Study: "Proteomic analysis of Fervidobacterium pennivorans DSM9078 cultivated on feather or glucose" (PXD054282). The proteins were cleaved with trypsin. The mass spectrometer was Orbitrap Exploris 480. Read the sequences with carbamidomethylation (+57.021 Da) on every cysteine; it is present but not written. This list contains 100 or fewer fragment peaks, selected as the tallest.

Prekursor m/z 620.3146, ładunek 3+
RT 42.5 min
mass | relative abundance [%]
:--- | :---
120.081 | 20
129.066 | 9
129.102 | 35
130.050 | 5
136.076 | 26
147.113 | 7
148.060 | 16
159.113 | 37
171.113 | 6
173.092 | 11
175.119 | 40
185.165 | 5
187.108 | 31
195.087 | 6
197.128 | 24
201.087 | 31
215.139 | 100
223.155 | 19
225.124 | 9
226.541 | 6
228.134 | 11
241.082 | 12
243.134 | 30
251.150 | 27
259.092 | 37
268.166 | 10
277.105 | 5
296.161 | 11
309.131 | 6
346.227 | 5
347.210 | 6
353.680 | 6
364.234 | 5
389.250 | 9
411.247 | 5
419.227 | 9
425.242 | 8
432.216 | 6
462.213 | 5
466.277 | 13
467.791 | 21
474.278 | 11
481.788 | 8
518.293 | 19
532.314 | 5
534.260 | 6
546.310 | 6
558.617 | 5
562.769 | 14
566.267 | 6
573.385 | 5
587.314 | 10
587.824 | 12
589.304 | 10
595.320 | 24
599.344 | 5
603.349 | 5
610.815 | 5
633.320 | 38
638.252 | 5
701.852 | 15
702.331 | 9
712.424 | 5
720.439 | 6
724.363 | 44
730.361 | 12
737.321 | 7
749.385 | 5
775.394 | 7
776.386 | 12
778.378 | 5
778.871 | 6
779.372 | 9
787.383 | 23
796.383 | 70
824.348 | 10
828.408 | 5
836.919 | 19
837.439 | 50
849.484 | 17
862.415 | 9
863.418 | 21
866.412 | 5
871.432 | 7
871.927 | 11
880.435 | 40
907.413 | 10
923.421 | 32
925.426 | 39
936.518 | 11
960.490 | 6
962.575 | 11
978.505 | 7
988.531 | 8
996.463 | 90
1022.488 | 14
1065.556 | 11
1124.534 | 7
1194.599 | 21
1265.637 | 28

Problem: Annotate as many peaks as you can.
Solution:
| m/z | ion |
|---|---|
| 175.119 | y_1 +R |
| 466.277 | y_3 +YK |
| 595.320 | y_4 +E |
| 724.363 | y_5 +E |
| 837.439 | y_6 +L |
| 419.227 | y_6²⁺ |
| 936.518 | y_7 +V |
| 1065.556 | y_8 +E |
| 1194.599 | y_9 +E |
| 1265.637 | y_10 +A |
| 633.320 | y_10²⁺ |
| 701.852 | y_11²⁺ +H |
| 730.361 | y_12²⁺ +G |
| 787.383 | y_13²⁺ +N |
| 836.919 | y_14²⁺ +V |
| 880.435 | y_15²⁺ +S |
| 187.108 | b_2 +VS |
| 923.421 | b_9 |
| 462.213 | b_9²⁺ |
| 1022.488 | b_10 +V |
| 778.871 | b_14²⁺ |
| 353.680 | y_5-H2O²⁺ |
| 778.378 | y_13-H2O²⁺ |
| 828.408 | y_14-NH3²⁺ |
| 871.432 | y_15-H2O²⁺ |
| 871.927 | y_15-NH3²⁺ |
| 268.166 | b_3-H2O |
| 159.113 | a_2 |
| 309.131 | int(NGH) |
| 136.076 | Imm-Y |
| 779.372 | b_14²⁺ isotope |

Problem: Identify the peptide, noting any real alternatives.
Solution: {"VSVNGHAEEVLEEYKR": "99%"}
Another precursor seems to contribute: EIAEYDETIR [z=2] - b_2 243.134, y_3 389.250, y_4 518.293, y_6 796.383, y_7 925.426, y_8 996.463